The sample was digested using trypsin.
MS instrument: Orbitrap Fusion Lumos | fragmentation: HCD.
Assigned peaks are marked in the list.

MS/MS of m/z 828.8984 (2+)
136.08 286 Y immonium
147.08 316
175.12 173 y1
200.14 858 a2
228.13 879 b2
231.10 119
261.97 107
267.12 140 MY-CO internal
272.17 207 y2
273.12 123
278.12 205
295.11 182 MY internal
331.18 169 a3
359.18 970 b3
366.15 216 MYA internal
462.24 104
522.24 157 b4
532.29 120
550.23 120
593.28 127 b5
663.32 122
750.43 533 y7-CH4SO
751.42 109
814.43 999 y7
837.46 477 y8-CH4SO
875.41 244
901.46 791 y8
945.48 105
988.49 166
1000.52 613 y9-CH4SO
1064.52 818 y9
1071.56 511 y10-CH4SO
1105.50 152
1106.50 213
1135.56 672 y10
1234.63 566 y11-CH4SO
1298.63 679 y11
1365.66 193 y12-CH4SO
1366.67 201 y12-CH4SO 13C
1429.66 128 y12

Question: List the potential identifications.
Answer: NLMYAYSPLNAM[Oxidation]PR, fairly confident

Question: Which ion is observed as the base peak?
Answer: m/z 814.43 represents y7, namely the last 7 residues (PLNAMPR), charge 1+.